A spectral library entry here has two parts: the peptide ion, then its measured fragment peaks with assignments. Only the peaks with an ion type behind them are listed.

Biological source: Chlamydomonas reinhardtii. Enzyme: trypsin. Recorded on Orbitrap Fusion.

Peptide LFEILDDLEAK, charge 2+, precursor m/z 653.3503
102.05 = 2.9 <immonium E> / 120.08 = 70.3 <immonium F> / 129.10 = 5.1 <y_1-H2O>
147.11 = 4.4 <y_1> / 215.14 = 8.8 <int. EI-CO> / 218.15 = 17.7 <y_2>
229.12 = 3.8 <int. LD> / 233.16 = 100.0 <a_2> / 243.13 = 6.4 <int. EI>
249.12 = 5.4 <int. FE-CO> / 261.16 = 49.6 <b_2> / 277.12 = 16.9 <int. FE>
329.18 = 7.4 <y_3-H2O> / 338.21 = 1.9 <int. EIL-H2O> / 344.14 = 11.1 <int. LDD>
347.19 = 9.0 <y_3> / 356.22 = 1.8 <int. EIL> / 358.16 = 3.1 <int. DLE>
390.20 = 29.1 <b_3> / 457.23 = 6.0 <int. ILDD> / 460.28 = 12.6 <y_4>
473.19 = 8.4 <int. DDLE> / 503.28 = 2.0 <b_4> / 575.30 = 15.7 <y_5>
690.33 = 26.6 <y_6> / 803.41 = 39.4 <y_7> / 916.50 = 31.8 <y_8>
1027.53 = 11.8 <y_9-H2O> / 1045.54 = 34.3 <y_9> / 1192.61 = 6.8 <y_10>
How sure: 99%